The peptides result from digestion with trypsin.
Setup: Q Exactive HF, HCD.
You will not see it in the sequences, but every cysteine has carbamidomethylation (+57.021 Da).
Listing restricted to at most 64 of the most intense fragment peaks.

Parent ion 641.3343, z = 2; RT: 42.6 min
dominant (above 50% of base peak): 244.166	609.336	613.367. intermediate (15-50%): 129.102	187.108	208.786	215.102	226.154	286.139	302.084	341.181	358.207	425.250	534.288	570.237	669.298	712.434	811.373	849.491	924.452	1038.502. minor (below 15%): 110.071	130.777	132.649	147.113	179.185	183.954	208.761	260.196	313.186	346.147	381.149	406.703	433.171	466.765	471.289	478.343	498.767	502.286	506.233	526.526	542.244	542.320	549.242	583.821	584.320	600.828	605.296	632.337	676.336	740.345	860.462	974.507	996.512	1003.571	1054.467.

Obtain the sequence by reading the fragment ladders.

The precursor is at m/z 641.3343, its charge is 2+, and its neutral mass is 1280.654 Da.

In the y series, reading runs from the C-terminus and begins at water plus a proton (19.018):
y1 147.113: +128.095 = K
y2 244.166: +97.053 = P
y3 358.207: +114.041 = N
y4 471.289: +113.082 = L/I
y5 542.320: +71.031 = A
y6 613.367: +71.047 = A
y7 712.434: +99.067 = V
y8 849.491: +137.057 = H
Beyond the last y ion, up to the whole peptide (MH+): 432.17 = a gap, not read here

b series (read from the N-terminus; start 1.007, a proton):
b2 215.102: +214.095 = a gap that may be D + V (this step gives no order)
b3 286.139: +71.037 = A
b4 433.171: +147.032 = M(+15.99)
b5 570.237: +137.066 = H
b6 669.298: +99.061 = V
b7 740.345: +71.047 = A
b8 811.373: +71.028 = A
b9 924.452: +113.079 = L/I
b10 1038.502: +114.050 = N
From the final b ion to the whole peptide (MH+ minus water): 225.15 = a gap that may be K + P (this step gives no order)

Partial sequence: <214.095>AM[+15.9949]HVAALNPK. Leu and Ile weigh the same, so both are written L.

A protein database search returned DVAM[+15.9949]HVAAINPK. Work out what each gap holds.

214.095: DV, 214.095 by calculation
Total: 1280.655 Da calculated, 1280.654 Da from the precursor.

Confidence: near certain
Fragment ions: [(110.071, "Imm-H"), (129.102, "y1-H2O"), (147.113, "y1"), (187.108, "a2"), (215.102, "b2"), (226.154, "y2-H2O"), (244.166, "y2"), (286.139, "b3"), (341.181, "y3-NH3"), (358.207, "y3"), (425.250, "y8++"), (433.171, "b4"), (466.765, "y9-CH4SO++"), (471.289, "y4"), (498.767, "y9++"), (502.286, "y10-CH4SO++"), (506.233, "b5-CH4SO"), (534.288, "y10++"), (542.320, "y5"), (570.237, "b5"), (583.821, "y11++"), (584.320, "y11++ isotope"), (609.336, "parent-CH4SO++"), (613.367, "y6"), (632.337, "parent-H2O++"), (669.298, "b6"), (676.336, "b7-CH4SO"), (712.434, "y7"), (740.345, "b7"), (811.373, "b8"), (849.491, "y8"), (860.462, "b9-CH4SO"), (924.452, "b9"), (974.507, "b10-CH4SO"), (1003.571, "y10-CH4SO"), (1038.502, "b10")]